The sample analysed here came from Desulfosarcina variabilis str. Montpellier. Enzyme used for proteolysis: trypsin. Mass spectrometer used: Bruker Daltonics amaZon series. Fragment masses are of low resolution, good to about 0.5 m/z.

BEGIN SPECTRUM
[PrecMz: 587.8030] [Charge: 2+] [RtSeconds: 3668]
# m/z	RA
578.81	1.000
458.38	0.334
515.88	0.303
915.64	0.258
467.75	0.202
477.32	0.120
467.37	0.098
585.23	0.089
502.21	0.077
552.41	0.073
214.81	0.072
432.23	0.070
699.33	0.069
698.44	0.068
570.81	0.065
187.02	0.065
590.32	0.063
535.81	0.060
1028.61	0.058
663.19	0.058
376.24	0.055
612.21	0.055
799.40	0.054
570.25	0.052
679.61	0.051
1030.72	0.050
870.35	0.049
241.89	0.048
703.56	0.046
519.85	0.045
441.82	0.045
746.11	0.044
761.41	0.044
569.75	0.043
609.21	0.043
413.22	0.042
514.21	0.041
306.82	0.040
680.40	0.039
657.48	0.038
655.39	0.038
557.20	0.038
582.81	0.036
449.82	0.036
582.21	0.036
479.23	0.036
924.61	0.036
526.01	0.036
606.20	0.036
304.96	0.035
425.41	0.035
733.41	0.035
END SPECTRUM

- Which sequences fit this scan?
  GSDPDIITASAK (confidence 99%)

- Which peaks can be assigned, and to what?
  prec-H2O++ (578.81); y9++ (458.38); y10++ (515.88); y9+ (915.64); y5+ (477.32); b6+ (585.23); b7+ (698.44); y6+ (590.32); b11+ (1028.61); y4+ (376.24); b8+ (799.40); y10+ (1030.72); b9+ (870.35); y7+ (703.56)

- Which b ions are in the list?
  b6, b7, b8, b9 and b11.